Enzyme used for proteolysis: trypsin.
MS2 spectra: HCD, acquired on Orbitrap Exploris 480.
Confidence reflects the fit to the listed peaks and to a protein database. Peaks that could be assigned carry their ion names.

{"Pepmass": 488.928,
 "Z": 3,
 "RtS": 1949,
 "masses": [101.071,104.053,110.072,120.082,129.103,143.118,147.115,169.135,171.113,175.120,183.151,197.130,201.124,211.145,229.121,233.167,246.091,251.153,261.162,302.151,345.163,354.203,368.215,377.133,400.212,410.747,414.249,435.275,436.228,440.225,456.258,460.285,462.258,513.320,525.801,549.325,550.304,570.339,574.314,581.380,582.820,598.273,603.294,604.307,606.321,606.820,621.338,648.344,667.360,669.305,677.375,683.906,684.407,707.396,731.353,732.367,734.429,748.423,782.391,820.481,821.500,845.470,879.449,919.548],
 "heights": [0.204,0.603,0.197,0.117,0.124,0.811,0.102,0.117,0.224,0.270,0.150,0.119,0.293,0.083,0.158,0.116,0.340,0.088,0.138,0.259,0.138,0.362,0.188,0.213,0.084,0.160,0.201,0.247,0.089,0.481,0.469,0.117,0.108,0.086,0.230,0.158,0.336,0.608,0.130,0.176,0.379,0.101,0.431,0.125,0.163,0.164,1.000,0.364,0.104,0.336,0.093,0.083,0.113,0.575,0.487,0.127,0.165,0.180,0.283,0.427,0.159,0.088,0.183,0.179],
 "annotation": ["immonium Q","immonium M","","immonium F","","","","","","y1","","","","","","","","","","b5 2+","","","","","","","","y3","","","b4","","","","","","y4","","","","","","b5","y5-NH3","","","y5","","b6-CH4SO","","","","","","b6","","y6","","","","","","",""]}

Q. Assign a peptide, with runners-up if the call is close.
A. RGEIM[+15.9949]QIADIFR (confident)

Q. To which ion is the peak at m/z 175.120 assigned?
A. Ion y1 is the peak at m/z 175.120: the last residue (R), charge 1+.